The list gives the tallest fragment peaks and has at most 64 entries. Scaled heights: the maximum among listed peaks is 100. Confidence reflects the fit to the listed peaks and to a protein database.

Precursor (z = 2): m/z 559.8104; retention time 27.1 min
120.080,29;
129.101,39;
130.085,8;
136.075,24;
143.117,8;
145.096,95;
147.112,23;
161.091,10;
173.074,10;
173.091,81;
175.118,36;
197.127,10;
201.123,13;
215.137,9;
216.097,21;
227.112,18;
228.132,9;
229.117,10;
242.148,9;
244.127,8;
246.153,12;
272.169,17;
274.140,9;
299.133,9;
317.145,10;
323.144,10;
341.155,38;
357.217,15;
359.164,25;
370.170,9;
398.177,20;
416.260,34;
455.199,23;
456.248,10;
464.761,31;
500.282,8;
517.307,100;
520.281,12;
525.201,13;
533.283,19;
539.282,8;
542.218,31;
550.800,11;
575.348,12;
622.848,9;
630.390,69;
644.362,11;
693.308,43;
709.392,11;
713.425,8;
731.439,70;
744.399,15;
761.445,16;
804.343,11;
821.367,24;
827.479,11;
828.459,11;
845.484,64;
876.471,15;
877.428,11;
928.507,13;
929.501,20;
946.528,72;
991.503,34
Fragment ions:
175.118 y1
246.153 y2
416.260 y4
517.307 y5
630.390 y6
731.439 y7
845.484 y8
946.528 y9
173.091 b2
274.140 b3
500.282 y5-NH3
713.425 y7-H2O
357.217 y7-H2O²⁺
828.459 y8-NH3
929.501 y9-NH3
464.761 y9-H2O²⁺
370.170 b4-H2O
145.096 a2
550.800 parent-H2O²⁺
197.127 internal TL-H2O
215.137 internal TL
216.097 internal TN
242.148 internal GLA
299.133 internal TNT-H2O
317.145 internal TNT
Match: TATNTLTGLAR 99%
Formula: C46H83N15O17; Theoretical neutral mass: 1117.6091 Da; Backbone bonds with an ion: 8 of 10; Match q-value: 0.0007; Protein: DDB1- and CUL4-associated factor homolog 1 (dcaf-1, Q21106); Species: Caenorhabditis elegans

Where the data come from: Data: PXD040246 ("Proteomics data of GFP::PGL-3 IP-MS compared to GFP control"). Material from Caenorhabditis elegans was analysed. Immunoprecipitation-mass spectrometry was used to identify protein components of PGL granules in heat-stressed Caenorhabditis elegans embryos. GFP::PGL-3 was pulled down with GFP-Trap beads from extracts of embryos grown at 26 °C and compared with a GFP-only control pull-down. Recorded for this sample: material: embryos; treatment: heat stress (26 °C); extract: GFP-Trap immunoprecipitation. The digest was prepared with trypsin. Instrument: Orbitrap Exploris 480; fragmentation: HCD.